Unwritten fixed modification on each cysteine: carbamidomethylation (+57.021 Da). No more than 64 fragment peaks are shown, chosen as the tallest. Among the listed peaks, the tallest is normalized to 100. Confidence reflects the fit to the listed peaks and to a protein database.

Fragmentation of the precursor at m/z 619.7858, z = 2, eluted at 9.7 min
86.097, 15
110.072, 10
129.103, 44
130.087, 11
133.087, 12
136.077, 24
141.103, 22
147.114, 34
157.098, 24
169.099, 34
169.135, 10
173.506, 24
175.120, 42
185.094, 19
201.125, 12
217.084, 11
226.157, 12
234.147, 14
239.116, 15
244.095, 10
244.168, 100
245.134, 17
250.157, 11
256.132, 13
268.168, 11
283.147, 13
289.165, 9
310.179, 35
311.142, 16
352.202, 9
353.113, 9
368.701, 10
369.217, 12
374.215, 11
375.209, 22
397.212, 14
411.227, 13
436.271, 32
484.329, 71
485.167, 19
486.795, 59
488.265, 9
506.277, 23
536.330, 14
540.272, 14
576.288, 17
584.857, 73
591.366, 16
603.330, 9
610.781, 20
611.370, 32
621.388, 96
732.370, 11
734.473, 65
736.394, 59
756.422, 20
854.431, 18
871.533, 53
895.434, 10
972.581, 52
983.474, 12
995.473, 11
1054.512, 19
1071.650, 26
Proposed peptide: QDSGDPVEYTK
ID confidence: probable
Mods: none; Molecular formula: C52H79N13O22; Theoretical neutral mass: 1237.5463 Da; Error: +8.7 ppm; Share of listed intensity explained: 17%; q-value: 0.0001; From protein: Nicotinate phosphoribosyltransferase (NPT1, P39683); Species: Saccharomyces cerevisiae; Stretches of unproven order: Q1-D2, S3-D5, P6-V7, Y9-T10
Ions assigned:
86.097, 15 "?"
110.072, 10 "?"
129.103, 44 "y1-18"
130.087, 11 "y1-17"
133.087, 12 "?"
136.077, 24 "immonium Y"
141.103, 22 "?"
147.114, 34 "y1"
157.098, 24 "?"
169.099, 34 "?"
169.135, 10 "?"
173.506, 24 "?"
175.120, 42 "?"
185.094, 19 "?"
201.125, 12 "?"
217.084, 11 "?"
226.157, 12 "?"
234.147, 14 "?"
239.116, 15 "?"
244.095, 10 "b2"
244.168, 100 "?"
245.134, 17 "?"
250.157, 11 "?"
256.132, 13 "?"
268.168, 11 "?"
283.147, 13 "?"
289.165, 9 "?"
310.179, 35 "?"
311.142, 16 "?"
352.202, 9 "?"
353.113, 9 "?"
368.701, 10 "y6^2+"
369.217, 12 "?"
374.215, 11 "?"
375.209, 22 "?"
397.212, 14 "?"
411.227, 13 "y3"
436.271, 32 "?"
484.329, 71 "?"
485.167, 19 "b5-18"
486.795, 59 "?"
488.265, 9 "?"
506.277, 23 "?"
536.330, 14 "?"
540.272, 14 "y4"
576.288, 17 "?"
584.857, 73 "?"
591.366, 16 "?"
603.330, 9 "?"
610.781, 20 "p-18^2+"
611.370, 32 "?"
621.388, 96 "?"
732.370, 11 "?"
734.473, 65 "?"
736.394, 59 "y6"
756.422, 20 "?"
854.431, 18 "?"
871.533, 53 "?"
895.434, 10 "?"
972.581, 52 "?"
983.474, 12 "?"
995.473, 11 "y9"
1054.512, 19 "?"
1071.650, 26 "?"
Further peaks fit a co-eluting peptide: APVTHIHPLVR, charge 2, m/z 620.38; its peaks: 169.099 (b2), 175.120 (y1), 268.168 (b3), 369.217 (b4), 484.329 (y4), 506.277 (b5), 621.388 (y5), 734.473 (y6), 756.422 (b7), 871.533 (y7), 972.581 (y8), 1071.650 (y9)

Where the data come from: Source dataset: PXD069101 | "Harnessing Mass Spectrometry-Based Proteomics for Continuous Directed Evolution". The sample under study is from Saccharomyces cerevisiae. Sample details: method: nano C18 LC, Orbitrap Fusion DDA, label-free. The proteins were cleaved with trypsin. The fragmentation method was HCD.